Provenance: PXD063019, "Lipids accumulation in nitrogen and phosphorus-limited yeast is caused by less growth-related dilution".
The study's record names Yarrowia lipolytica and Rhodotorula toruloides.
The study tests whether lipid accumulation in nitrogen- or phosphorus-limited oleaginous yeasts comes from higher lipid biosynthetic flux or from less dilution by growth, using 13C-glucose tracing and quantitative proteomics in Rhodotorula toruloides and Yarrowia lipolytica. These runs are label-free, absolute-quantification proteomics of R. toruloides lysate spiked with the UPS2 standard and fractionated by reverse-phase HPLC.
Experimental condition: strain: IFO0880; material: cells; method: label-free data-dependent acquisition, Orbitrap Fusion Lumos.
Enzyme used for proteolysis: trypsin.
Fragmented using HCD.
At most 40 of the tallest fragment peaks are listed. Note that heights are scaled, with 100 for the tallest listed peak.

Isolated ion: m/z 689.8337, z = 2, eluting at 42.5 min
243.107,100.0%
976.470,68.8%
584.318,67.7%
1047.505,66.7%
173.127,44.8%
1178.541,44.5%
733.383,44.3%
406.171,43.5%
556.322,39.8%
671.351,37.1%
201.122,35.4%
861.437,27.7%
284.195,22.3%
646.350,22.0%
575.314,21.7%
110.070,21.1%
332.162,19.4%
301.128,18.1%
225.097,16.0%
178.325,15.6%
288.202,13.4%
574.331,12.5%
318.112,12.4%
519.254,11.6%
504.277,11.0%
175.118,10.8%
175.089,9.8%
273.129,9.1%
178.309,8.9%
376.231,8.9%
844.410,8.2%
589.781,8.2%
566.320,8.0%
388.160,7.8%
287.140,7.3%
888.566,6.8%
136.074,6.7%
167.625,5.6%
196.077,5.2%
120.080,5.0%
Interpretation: SIMADQSAASELR (confidence 0.99)
Modified residues: none | Molecular formula: C55H95N17O22S | Calculated monoisotopic mass: 1377.6558 Da | Precursor mass error: -2.2 ppm | Intensity explained: 48% | Bond coverage: 10 of 12 | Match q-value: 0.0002 | Protein: BY PROTMAP: gi|472581895|gb|EMS19603.1| BTB domain and ankyrin repeat containing protein [Rhodosporidium toruloides NP11] gi|647394941|emb|CDR36176.1| RHTO0S01e15918g1_1 [Rhodosporidium toruloides] (FGENESH: predicted gene_1.729, A0A0K3C7R2) | Position in protein: 1172-1184
Assigned peaks:
a2 173.13
y1 175.12
b2 201.12
y2 288.20
MAD internal 318.11
b3 332.16
y4 504.28
y5 575.31
y11²⁺ 589.78
y6 646.35
y7 733.38
y8-NH3 844.41
y8 861.44
y9 976.47
y10 1047.51
y11 1178.54